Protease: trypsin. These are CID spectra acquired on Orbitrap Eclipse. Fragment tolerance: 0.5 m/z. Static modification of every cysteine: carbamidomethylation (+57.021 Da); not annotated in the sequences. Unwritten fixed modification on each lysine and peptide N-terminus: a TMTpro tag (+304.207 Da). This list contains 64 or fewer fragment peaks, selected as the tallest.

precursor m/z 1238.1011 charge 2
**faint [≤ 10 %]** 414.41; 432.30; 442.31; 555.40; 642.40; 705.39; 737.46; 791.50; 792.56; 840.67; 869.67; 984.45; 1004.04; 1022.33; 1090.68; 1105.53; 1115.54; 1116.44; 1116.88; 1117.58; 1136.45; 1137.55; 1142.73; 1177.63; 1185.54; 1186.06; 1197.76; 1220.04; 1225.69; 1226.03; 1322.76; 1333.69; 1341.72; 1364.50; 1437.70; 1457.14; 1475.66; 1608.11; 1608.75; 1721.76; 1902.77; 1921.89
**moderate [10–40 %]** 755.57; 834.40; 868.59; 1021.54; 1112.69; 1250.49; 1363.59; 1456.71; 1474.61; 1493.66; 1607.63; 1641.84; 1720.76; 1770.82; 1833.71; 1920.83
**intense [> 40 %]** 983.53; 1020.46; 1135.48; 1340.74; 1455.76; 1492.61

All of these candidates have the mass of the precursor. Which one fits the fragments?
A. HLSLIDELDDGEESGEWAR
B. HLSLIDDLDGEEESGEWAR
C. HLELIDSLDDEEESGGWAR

The answer is A. Matched b and y fragment ions: 26 for A, 18 for B and 15 for C.

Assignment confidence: 99%
Ion assignments: [(432.30, "y3"), (442.31, "b1"), (555.40, "b2"), (642.40, "b3"), (705.39, "y6"), (737.46, "b4-H2O"), (755.57, "b4"), (834.40, "y7"), (840.67, "a5"), (868.59, "b5"), (869.67, "b5 isotope"), (983.53, "b6"), (984.45, "b6 isotope"), (1020.46, "y9"), (1021.54, "y9 isotope"), (1112.69, "b7"), (1115.54, "b17^2"), (1117.58, "y10-H2O"), (1135.48, "y10"), (1136.45, "y10 isotope"), (1197.76, "a8"), (1225.69, "b8"), (1250.49, "y11"), (1322.76, "b9-H2O"), (1340.74, "b9"), (1341.72, "b9 isotope"), (1363.59, "y12"), (1364.50, "y12 isotope"), (1437.70, "b10-H2O"), (1455.76, "b10"), (1456.71, "b10 isotope"), (1474.61, "y13-H2O"), (1492.61, "y13"), (1493.66, "y13 isotope"), (1607.63, "y14"), (1641.84, "b12"), (1720.76, "y15"), (1721.76, "y15 isotope"), (1770.82, "b13"), (1833.71, "y16"), (1902.77, "y17-H2O"), (1920.83, "y17"), (1921.89, "y17 isotope")]